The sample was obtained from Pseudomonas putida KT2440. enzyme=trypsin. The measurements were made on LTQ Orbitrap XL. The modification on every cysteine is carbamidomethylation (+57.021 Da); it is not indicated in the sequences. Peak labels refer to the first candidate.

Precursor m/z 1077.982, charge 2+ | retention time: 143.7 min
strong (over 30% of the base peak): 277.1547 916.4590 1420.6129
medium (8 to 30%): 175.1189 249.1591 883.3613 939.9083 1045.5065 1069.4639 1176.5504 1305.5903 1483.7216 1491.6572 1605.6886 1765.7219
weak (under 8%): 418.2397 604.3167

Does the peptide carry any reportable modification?
No.

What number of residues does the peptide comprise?
It has 17 residues.

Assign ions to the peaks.
y1 = 175.1189, a2 = 249.1591, b2 = 277.1547, y3 = 418.2397, y4 = 604.3167, y14^2 = 883.3613, y7 = 916.4590, y15^2 = 939.9083, y8 = 1045.5065, precursor-NH3^2 = 1069.4639, y9 = 1176.5504, y10 = 1305.5903, y11 = 1420.6129, y12 = 1491.6572, y13 = 1605.6886, y14 = 1765.7219

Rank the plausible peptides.
YLLCNADEMEPNTWKDR [confident, 99%]

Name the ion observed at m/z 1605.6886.
m/z 1605.6886 represents y13, namely the last 13 residues (NADEMEPNTWKDR), charge 1+.